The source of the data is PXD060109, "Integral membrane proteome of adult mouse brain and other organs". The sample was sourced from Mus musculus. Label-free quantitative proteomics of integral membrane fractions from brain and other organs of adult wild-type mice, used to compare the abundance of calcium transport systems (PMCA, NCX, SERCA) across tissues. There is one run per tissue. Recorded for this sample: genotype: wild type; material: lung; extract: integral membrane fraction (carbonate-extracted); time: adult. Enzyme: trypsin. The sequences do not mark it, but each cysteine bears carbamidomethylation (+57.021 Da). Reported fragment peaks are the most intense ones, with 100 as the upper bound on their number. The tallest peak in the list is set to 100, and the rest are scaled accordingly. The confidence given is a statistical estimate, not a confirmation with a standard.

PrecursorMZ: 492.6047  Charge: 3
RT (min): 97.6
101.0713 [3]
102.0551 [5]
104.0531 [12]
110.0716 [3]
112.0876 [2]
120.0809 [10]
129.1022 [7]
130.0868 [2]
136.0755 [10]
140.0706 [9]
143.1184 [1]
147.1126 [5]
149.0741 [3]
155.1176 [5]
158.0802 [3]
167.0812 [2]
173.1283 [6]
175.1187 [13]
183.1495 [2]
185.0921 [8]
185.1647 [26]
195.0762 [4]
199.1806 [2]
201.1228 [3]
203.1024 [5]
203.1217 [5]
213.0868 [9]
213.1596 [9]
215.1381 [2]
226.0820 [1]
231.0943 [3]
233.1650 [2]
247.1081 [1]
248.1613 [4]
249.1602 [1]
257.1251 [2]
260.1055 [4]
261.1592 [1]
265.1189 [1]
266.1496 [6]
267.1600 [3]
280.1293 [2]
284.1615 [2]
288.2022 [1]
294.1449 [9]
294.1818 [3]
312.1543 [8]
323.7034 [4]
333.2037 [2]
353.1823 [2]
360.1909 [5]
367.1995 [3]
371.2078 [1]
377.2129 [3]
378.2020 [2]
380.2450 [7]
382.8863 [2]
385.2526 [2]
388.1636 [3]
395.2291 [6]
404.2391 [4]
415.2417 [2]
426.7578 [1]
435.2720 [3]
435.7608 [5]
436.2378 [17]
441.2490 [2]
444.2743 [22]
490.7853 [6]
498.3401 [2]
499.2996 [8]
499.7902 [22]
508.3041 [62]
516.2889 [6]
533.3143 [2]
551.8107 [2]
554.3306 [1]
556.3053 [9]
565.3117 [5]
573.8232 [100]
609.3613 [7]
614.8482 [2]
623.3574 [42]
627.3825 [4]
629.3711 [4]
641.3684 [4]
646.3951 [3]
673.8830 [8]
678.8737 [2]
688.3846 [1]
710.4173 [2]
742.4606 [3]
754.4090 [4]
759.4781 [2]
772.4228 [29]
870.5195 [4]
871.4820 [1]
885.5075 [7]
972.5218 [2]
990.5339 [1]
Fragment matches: {"y1": 175.1187, "y4": 533.3143, "y4^2": 267.1600, "y5": 646.3951, "y5^2": 323.7034, "y6": 759.4781, "y6^2": 380.2450, "y7^2": 444.2743, "y8^2": 508.3041, "y9^2": 573.8232, "y9^3": 382.8863, "y10^2": 623.3574, "y11^2": 673.8830, "b2": 231.0943, "y3-NH3": 415.2417, "y4-NH3": 516.2889, "y5-NH3": 629.3711, "y6-NH3": 742.4606, "y7-NH3": 870.5195, "y7-H2O^2": 435.2720, "y7-NH3^2": 435.7608, "y8-H2O^2": 499.2996, "y8-NH3^2": 499.7902, "y9-NH3^2": 565.3117, "y10-NH3^2": 614.8482, "b2-H2O": 213.0868, "b3-H2O": 312.1543, "a1": 102.0551, "a2": 203.1024, "TV-CO internal": 173.1283, "TV internal": 201.1228, "LT internal": 215.1381, "QQ internal": 257.1251, "MQ internal": 260.1055, "MQQ internal": 388.1636, "imm. Q": 101.0713, "imm. M": 104.0531, "imm. R-NH3": 112.0876}
Rank 1: ETVMQQLLTTRR
Conf.: almost certain
Chemical formula: C61H110N20O20S; Matched intensity: 58%; Cleavages seen: 9 of 11; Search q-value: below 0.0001; Taxon: Mus musculus; Observed mass: 1474.792 Da; Order not shown by the fragments: T9-R11
Likely also present: VLYTLFTK, 2+, precursor 492.79. Ions: y1 147.1126, b2 213.1596, y2 248.1613, y3 395.2291, y5 609.3613, y6 772.4228, y7 885.5075